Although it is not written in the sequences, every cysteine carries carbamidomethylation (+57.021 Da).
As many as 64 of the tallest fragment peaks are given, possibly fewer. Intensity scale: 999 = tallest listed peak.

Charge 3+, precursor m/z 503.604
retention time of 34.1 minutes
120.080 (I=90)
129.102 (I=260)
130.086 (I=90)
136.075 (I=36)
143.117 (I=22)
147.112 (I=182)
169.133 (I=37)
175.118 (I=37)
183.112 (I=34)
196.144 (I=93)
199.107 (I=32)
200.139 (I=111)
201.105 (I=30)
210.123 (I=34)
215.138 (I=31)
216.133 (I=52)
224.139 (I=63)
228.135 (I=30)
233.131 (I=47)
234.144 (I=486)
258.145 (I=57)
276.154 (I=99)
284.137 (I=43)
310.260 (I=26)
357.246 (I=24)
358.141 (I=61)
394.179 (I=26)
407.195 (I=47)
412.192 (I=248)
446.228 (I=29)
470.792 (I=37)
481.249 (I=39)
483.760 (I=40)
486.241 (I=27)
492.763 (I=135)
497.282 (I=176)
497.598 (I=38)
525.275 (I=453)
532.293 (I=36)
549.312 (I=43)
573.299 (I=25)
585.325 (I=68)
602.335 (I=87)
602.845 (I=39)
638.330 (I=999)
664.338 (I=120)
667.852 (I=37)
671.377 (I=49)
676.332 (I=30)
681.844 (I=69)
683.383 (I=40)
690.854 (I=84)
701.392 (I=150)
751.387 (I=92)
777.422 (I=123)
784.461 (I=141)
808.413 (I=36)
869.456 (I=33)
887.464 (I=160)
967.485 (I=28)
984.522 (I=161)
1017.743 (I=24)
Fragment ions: y1+ 147.112; y2+ 234.144; y4+ 446.228; y6+ 701.392; y7+ 887.464; y8+ 984.522; y8++ 492.763; y9++ 549.312; b4+ 412.192; b5+ 525.275; b7+ 808.413; b9++ 532.293; b11++ 638.330; b12++ 681.844; y1-H2O+ 129.102; y1-NH3+ 130.086; y2-H2O+ 216.133; y6-H2O+ 683.383; y7-H2O+ 869.456; y8-NH3+ 967.485; y8-H2O++ 483.760; y12-H2O++ 667.852; b4-H2O+ 394.179; a5+ 497.282; p-H2O+++ 497.598; int(TL) 215.138; int(PW) 284.137; int(PWVRPD) 751.387
Suggested sequence: RN[Ammonia-loss]GTLPWVRPDSK - 70%
Measured neutral mass: 1507.790 Da

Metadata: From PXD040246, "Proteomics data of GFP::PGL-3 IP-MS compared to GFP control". Sample from Caenorhabditis elegans. Sample conditions: material: embryos; treatment: heat stress (26 °C); extract: GFP-Trap immunoprecipitation. Protease: trypsin. Fragmentation was carried out by HCD, with Orbitrap Exploris 480 as the instrument.